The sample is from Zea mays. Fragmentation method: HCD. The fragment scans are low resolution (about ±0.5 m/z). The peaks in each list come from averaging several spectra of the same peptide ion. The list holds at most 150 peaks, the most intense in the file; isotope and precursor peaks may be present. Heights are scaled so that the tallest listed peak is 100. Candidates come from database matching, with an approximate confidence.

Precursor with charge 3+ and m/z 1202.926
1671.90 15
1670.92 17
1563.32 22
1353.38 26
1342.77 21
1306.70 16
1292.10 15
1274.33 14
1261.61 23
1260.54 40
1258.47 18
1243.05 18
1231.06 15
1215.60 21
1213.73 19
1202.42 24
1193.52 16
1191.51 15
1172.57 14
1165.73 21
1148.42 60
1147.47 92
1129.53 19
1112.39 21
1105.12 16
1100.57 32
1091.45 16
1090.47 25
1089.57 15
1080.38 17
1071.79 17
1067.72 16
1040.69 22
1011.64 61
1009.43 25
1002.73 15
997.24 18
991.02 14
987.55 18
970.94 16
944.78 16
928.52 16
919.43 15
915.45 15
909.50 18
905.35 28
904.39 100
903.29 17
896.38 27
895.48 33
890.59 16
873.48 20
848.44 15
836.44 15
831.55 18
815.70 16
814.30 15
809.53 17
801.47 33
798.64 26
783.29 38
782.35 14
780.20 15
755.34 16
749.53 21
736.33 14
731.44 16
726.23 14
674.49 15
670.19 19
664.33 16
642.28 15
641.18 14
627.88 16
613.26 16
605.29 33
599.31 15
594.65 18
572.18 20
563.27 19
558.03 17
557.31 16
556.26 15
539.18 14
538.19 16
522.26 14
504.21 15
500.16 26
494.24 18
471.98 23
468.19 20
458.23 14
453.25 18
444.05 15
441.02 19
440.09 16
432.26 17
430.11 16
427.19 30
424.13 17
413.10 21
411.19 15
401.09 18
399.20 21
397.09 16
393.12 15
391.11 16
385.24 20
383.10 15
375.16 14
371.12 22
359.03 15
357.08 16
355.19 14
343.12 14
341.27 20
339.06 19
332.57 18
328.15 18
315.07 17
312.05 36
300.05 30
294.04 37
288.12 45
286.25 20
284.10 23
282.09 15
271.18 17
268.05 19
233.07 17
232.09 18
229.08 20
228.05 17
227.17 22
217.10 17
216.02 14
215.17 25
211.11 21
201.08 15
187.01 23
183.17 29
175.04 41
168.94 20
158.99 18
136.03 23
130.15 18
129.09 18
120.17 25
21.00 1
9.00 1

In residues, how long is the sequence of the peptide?
32 residues.

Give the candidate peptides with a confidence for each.
1. LDQDPDVLDTWFSSGLFPLTVLGWPSDTTDLR (0.99)

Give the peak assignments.
120.17 imm F; 158.99 imm W; 175.04 y1; 201.08 a2; 229.08 b2; 288.12 y2; 339.06 b3-H2O; 357.08 b3; 504.21 y4; 605.29 y5; 755.34 a7; 783.29 b7; 895.48 b16^2; 904.39 y8; 905.35 y8 13C; 909.50 y16^2; 1090.47 y9; 1091.45 y9 13C; 1112.39 b10; 1147.47 y10; 1148.42 y10 13C; 1260.54 y11; 1261.61 y11 13C; 1670.92 y15; 1671.90 y15 13C

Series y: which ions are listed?
y1, y2, y4, y5, y8, y9, y10, y11, y15 and y16.

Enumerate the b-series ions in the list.
b2, b3, b7, b10 and b16.

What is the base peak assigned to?
The peak at m/z 904.39 comes from y8, that is, the last 8 residues (PSDTTDLR), charge 1+.

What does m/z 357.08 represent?
The peak at m/z 357.08 comes from b3, that is, the first 3 residues (LDQ), charge 1+.